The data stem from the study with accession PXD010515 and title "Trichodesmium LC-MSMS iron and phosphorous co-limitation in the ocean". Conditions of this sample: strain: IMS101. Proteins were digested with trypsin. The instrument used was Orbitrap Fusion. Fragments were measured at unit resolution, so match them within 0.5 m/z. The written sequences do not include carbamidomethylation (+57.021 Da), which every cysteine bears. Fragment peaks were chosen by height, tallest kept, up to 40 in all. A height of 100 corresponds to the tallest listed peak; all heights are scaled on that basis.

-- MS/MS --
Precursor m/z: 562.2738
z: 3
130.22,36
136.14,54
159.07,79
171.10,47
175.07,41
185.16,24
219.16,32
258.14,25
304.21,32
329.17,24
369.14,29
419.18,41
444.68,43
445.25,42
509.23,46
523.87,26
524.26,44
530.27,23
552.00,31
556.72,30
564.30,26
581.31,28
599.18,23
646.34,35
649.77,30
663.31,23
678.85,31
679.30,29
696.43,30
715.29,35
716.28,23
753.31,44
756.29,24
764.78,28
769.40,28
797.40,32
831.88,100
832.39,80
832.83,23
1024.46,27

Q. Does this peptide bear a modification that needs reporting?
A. No modification to report.

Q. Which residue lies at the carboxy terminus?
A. Arginine (R).

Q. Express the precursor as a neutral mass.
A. M = (m/z − 1.00728) × 3 = 1683.800 Da.

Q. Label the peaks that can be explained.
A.
171.10  b2
175.07  y1
369.14  y3-H2O
445.25  b9(2+)
599.18  y10(2+)
649.77  b12(2+)
756.29  b14(2+)

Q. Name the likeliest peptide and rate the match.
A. IGTSESSKVMFMDPR
Posterior probability: 95%

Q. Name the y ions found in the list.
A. y1 and y10.

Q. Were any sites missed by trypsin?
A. It contains 1, located after K8.